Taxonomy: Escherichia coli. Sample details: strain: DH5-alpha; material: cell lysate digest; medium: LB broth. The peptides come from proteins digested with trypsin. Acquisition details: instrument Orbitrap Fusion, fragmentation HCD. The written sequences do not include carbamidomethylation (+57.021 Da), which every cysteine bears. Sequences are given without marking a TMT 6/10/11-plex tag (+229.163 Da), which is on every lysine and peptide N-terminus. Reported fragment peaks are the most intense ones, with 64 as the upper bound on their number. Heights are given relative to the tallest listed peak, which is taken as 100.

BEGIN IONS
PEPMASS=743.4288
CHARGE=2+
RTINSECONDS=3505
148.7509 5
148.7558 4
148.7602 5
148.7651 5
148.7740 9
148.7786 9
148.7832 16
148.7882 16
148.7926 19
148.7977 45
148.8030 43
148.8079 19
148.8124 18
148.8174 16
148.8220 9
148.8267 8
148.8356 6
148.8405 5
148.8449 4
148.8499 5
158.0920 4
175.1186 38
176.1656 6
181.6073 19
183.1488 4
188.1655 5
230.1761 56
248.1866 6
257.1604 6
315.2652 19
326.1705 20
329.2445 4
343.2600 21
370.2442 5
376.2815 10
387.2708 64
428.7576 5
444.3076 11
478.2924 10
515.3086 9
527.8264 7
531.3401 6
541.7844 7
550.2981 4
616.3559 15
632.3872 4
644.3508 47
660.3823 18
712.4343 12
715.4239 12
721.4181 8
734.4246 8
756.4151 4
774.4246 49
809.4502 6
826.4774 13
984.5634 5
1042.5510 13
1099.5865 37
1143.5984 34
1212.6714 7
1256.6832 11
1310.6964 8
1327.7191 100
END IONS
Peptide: LTSENPIDLVR
Posterior probability: 99%
Chemical formula: C62[13C]4H113N16[15N]O21
Error: +1.9 ppm
Bonds covered: 9 of 10
Protein match: Fructose-bisphosphate aldolase class 1 (fbaB, P0A991)
Protein positions: 263-273
Protein's organism: Escherichia coli
Order not fixed by the main ion series: P6-I7
Explained peaks: 175.12 -> y1+, 387.27 -> y3+, 712.43 -> y6+, 826.48 -> y7+, 1042.55 -> y9+, 1143.60 -> y10+, 343.26 -> b1+, 444.31 -> b2+, 531.34 -> b3+, 660.38 -> b4+, 774.42 -> b5+, 984.56 -> b7+, 1099.59 -> b8+, 1212.67 -> b9+, 158.09 -> y1-NH3+, 257.16 -> y2-NH3+, 370.24 -> y3-NH3+, 809.45 -> y7-NH3+, 756.42 -> b5-H2O+, 315.27 -> a1+, 632.39 -> a4+, 734.42 -> parent-H2O++, 326.17 -> internal PID